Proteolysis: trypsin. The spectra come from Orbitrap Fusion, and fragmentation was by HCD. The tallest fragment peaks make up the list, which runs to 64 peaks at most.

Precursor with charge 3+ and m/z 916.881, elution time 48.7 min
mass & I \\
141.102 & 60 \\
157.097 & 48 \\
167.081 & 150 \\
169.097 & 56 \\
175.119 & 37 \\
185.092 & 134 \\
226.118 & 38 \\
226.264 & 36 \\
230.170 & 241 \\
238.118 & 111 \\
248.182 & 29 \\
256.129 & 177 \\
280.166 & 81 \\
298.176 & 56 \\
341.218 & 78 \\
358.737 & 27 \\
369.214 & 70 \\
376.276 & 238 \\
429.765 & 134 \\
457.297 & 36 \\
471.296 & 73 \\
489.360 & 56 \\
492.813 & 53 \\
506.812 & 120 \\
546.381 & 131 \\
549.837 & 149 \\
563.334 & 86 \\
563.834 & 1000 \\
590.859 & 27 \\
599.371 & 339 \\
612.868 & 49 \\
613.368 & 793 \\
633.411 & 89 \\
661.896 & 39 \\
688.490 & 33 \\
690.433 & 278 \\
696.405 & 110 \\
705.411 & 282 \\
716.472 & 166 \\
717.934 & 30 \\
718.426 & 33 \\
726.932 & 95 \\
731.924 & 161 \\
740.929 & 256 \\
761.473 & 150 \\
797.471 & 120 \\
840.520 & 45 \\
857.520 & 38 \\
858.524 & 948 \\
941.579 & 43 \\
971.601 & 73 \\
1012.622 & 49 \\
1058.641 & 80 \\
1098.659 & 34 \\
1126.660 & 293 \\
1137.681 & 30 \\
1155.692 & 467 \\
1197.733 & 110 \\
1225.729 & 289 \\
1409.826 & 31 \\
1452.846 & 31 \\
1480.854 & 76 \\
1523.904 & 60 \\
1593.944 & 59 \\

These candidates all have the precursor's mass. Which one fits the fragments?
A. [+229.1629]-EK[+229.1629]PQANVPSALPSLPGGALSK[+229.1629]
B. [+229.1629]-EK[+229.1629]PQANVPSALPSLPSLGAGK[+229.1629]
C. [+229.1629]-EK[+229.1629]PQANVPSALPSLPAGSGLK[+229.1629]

[+229.1629]-EK[+229.1629]PQANVPSALPSLPAGSGLK[+229.1629], choice C.

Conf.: firm
Peak identities: 141.102 is int PA-28, 157.097 is int PS-28, 167.081 is int PS-18, 169.097 is int PA, 185.092 is int PS, 226.118 is int PQ, 230.170 is whole tag, 238.118 is int PSA-18, 256.129 is int PSA, 280.166 is int LPS-18, 298.176 is int LPS, 358.737 is b_2^2, 369.214 is int PSAL, 376.276 is y_1, 429.765 is y_7^2, 471.296 is b_4^2, 489.360 is y_2, 506.812 is b_5^2, 546.381 is y_3, 563.834 is b_6^2, 613.368 is b_7^2, 633.411 is y_4, 661.896 is b_8^2, 690.433 is y_5, 696.405 is b_9-18^2, 705.411 is b_9^2, 716.472 is b_2, 731.924 is b_10-18^2, 740.929 is b_10^2, 761.473 is y_6, 797.471 is b_11^2, 840.520 is y_7-18, 858.524 is y_7, 941.579 is b_4, 971.601 is y_8, 1012.622 is b_5, 1058.641 is y_9, 1098.659 is a_6, 1126.660 is b_6, 1137.681 is y_10-18, 1155.692 is y_10, 1197.733 is a_7, 1225.729 is b_7, 1409.826 is b_9, 1480.854 is b_10, 1523.904 is y_14, 1593.944 is b_11